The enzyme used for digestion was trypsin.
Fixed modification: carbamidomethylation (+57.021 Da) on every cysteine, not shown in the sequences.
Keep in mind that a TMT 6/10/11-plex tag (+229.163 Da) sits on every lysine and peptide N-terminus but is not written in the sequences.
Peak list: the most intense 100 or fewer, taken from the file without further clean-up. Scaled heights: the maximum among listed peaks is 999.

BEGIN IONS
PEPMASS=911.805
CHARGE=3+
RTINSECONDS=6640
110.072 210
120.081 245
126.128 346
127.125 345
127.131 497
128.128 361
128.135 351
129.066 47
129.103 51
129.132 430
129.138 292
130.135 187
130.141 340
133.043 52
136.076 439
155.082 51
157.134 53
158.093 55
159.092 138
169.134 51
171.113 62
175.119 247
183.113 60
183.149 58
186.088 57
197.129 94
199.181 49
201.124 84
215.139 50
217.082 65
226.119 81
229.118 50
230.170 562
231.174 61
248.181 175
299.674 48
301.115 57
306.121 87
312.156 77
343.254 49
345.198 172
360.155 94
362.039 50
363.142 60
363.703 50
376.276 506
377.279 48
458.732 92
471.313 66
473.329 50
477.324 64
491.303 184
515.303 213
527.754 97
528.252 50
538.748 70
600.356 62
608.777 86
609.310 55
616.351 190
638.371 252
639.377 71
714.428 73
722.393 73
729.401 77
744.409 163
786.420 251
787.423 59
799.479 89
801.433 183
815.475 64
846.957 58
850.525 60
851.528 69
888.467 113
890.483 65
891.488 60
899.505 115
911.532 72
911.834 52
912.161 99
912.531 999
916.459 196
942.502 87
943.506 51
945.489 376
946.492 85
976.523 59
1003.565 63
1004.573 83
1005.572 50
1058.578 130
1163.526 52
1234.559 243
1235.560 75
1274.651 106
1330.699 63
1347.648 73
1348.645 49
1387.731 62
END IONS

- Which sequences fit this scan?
  NGITQGDCSAIISELGSYFDK, 0.99

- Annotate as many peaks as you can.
  376.276 is y1 | 491.303 is y2 | 638.371 is y3 | 801.433 is y4 | 888.467 is y5 | 945.489 is y6 | 1058.578 is y7 | 1274.651 is y9 | 1387.731 is y10 | 301.115 is internal-QGD | 120.081 is imm F | 133.043 is imm C(cam) | 136.076 is imm Y | 230.170 is intact tag | 126.128 is reporter ion | 127.125 is reporter ion | 127.131 is reporter ion | 128.128 is reporter ion | 128.135 is reporter ion | 129.132 is reporter ion | 129.138 is reporter ion | 130.135 is reporter ion | 130.141 is reporter ion | 231.174 is intact tag M+1 | 377.279 is y1 M+1 | 639.377 is y3 M+1 | 946.492 is y6 M+1
Another precursor seems to contribute: SYELPALPFDYTALAPYITK (3+, m/z 911.18): 477.324 is y2 | 609.310 is b3 | 722.393 is b4 | 850.525 is y5 | 890.483 is b6 | 1003.565 is b7